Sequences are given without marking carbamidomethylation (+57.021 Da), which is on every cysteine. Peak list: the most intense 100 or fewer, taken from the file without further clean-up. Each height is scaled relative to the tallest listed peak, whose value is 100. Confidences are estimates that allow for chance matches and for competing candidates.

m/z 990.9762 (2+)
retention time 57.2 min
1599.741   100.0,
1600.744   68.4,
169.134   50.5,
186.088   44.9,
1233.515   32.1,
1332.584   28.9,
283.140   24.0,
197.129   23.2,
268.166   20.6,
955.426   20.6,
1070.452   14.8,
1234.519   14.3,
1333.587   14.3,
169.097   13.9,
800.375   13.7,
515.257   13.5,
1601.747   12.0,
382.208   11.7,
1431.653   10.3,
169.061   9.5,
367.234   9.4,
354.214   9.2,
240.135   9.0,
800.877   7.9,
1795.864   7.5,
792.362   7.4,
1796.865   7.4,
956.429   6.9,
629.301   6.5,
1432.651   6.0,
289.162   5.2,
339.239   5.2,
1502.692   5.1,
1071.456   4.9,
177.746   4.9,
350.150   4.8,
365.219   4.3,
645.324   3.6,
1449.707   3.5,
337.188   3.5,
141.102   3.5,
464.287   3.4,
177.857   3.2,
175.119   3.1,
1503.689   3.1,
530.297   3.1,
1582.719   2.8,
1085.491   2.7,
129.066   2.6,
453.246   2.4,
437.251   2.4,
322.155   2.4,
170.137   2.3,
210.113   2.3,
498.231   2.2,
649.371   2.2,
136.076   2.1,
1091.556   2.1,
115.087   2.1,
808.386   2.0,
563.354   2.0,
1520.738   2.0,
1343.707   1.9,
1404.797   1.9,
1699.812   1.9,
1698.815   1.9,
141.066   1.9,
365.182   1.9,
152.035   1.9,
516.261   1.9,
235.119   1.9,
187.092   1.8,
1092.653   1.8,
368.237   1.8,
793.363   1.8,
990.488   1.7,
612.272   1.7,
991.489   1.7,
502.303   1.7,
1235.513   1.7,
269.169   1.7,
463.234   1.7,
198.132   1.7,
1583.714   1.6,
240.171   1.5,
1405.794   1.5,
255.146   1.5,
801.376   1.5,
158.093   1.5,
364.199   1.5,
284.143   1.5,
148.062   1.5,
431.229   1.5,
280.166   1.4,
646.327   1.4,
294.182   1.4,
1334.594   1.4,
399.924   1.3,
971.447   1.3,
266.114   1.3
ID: GQPVPAVVYDYYNPENR
Conf.: high, 99%
Modified residues: none; Theoretical neutral mass: 1979.9377 Da; Share of listed intensity explained: 89%; Backbone bonds with an ion: 14 of 16; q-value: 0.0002; Neutral mass: 1979.938 Da; Residues whose order the peaks leave open: G1-Q2, P14-E15
Peak labels: 136.08 -> immonium Y | 141.10 -> int PA-CO | 158.09 -> a2 | 169.06 -> b2-NH3 | 169.10 -> int PA | 169.13 -> int PV-CO | 170.14 -> int PV-CO M+1 | 175.12 -> y1 | 186.09 -> b2 | 187.09 -> b2 M+1 | 197.13 -> int PV | 198.13 -> int PV M+1 | 255.15 -> a3 | 266.11 -> b3-NH3 | 268.17 -> int VPA | 269.17 -> int VPA M+1 | 283.14 -> b3 | 284.14 -> b3 M+1 | 289.16 -> y2 | 294.18 -> int PVP | 354.21 -> a4 | 364.20 -> b4-H2O | 365.18 -> b4-NH3 | 365.22 -> int PVPA | 367.23 -> int VPAV | 368.24 -> int VPAV M+1 | 382.21 -> b4 | 464.29 -> int PVPAV | 498.23 -> y4-NH3 | 515.26 -> y4 | 516.26 -> y4 M+1 | 530.30 -> int PAVVY | 563.35 -> int PVPAVV | 612.27 -> y5-NH3 | 629.30 -> y5 | 645.32 -> int PAVVYD | 646.33 -> int PAVVYD M+1 | 649.37 -> b7 | 792.36 -> y6 | 793.36 -> y6 M+1 | 800.38 -> y13++ | 800.88 -> y13++ M+1 | 801.38 -> y13++ M+2 | 955.43 -> y7 | 956.43 -> y7 M+1 | 1070.45 -> y8 | 1071.46 -> y8 M+1 | 1233.52 -> y9 | 1234.52 -> y9 M+1 | 1235.51 -> y9 M+2 | 1332.58 -> y10 | 1333.59 -> y10 M+1 | 1334.59 -> y10 M+2 | 1431.65 -> y11 | 1432.65 -> y11 M+1 | 1502.69 -> y12 | 1503.69 -> y12 M+1 | 1582.72 -> y13-NH3 | 1583.71 -> y13-NH3 M+1 | 1599.74 -> y13 | 1600.74 -> y13 M+1 | 1601.75 -> y13 M+2 | 1698.82 -> y14 | 1699.81 -> y14 M+1 | 1795.86 -> y15 | 1796.87 -> y15 M+1

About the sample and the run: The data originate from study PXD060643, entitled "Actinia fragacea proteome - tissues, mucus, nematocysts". Sample origin: Actinia fragacea. Proteolysis: trypsin. Precursors were fragmented using HCD; instrument: Q Exactive HF.